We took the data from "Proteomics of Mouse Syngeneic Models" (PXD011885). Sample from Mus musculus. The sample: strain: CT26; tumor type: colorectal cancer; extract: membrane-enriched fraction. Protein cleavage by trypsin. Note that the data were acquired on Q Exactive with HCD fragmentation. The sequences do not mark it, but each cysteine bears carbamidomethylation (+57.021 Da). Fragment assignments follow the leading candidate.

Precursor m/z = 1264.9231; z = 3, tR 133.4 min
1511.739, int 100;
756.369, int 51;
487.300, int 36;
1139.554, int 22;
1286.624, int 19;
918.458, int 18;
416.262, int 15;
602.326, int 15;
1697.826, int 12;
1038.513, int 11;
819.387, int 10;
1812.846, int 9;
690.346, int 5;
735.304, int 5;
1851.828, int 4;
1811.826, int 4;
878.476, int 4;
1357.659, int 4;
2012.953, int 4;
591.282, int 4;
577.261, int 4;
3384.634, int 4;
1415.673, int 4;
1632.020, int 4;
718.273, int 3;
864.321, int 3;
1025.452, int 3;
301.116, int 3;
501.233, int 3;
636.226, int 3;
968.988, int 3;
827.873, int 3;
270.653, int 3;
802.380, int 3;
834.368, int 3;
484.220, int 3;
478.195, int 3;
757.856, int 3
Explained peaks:
416.26 y4
487.30 y5
602.33 y6
878.48 y8
1038.51 y9
1139.55 y10
1286.62 y11
1357.66 y12
1511.74 y14
756.37 y14(2+)
1697.83 y16
1812.85 y17
2012.95 y19
591.28 b5
690.35 b6
819.39 b7
918.46 b8
478.20 int YEGQ
Proposed peptide: IYEGQVEVNGGEYNVESIDGQ[Deamidated]PGAFTCYLDAGLAR - 0.35; alternatively IYEGQVEVNGGEYNVESIDGQPGAFTCYLDAGLAR as its M+1 isotope - 0.25; alternatively IYEGQVEVN[Deamidated]GGEYNVESIDGQPGAFTCYLDAGLAR - 0.20; alternatively IYEGQVEVNGGEYN[Deamidated]VESIDGQPGAFTCYLDAGLAR - 0.05
From protein: Large ribosomal subunit protein uL18 (Rpl5, P47962); Species: Mus musculus; Precursor neutral mass: 3791.747 Da